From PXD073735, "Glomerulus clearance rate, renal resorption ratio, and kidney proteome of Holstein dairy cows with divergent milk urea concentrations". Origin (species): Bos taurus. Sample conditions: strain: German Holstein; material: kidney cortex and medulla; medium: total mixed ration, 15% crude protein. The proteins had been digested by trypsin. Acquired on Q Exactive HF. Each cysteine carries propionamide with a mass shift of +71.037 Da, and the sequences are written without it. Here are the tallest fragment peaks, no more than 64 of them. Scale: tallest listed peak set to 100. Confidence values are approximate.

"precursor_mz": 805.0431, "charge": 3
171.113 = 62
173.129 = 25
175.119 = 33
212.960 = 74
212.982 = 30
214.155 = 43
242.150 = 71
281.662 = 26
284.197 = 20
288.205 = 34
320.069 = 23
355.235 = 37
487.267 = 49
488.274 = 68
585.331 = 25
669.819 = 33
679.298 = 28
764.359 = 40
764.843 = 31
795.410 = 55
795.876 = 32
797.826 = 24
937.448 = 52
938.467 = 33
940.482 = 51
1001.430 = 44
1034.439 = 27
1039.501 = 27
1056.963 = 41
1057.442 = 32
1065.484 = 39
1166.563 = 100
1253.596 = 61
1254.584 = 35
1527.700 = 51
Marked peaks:
- y1+ +R, 175.119
- y2+ +L, 288.205
- y4+ +AE, 488.274
- y13+, 1527.700
- y13++, 764.359
- y17++, 1001.430
- y18++ +Q, 1065.484
- b2+ +AV, 171.113
- b3+ +L, 284.197
- y18-NH3++, 1056.963
Match: AVLQENGCPHDDNVFSQAELR (90%)
Chemical formula: C101H157N31O36S
Monoisotopic mass: 2412.1128 Da
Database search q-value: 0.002
Protein: Leucine-rich PPR motif-containing protein, mitochondrial (LRPPRC, A0AAA9SR44)
Protein's organism: Bos taurus
Observed mass: 2412.107 Da